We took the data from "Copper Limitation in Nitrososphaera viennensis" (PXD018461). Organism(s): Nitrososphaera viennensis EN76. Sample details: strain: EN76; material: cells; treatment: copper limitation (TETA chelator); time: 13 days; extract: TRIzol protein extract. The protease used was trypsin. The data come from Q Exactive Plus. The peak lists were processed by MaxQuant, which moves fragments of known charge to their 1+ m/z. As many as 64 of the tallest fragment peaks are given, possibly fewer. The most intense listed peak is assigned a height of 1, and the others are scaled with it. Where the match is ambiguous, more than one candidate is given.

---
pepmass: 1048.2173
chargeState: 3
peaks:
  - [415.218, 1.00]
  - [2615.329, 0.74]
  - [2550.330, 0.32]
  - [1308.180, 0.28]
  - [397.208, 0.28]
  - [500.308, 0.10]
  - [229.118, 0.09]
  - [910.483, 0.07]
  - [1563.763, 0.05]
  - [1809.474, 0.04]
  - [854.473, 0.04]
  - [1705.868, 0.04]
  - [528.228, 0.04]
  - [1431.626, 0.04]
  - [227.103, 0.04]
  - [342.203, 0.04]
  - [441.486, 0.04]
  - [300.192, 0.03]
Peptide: SVLDIPESVDLAVVAAPSRFTPAVM(ox)EEVGK
Certainty: 60%
Neutral mass: 3141.630 Da
Assignments:
b4: 415.22
y25: 2615.33
y25++: 1308.18
b4-H2O: 397.21
int LD: 229.12
y14: 1563.76
y16: 1705.87
int PESVD: 528.23
int PE: 227.10
int LDI: 342.20
b3: 300.19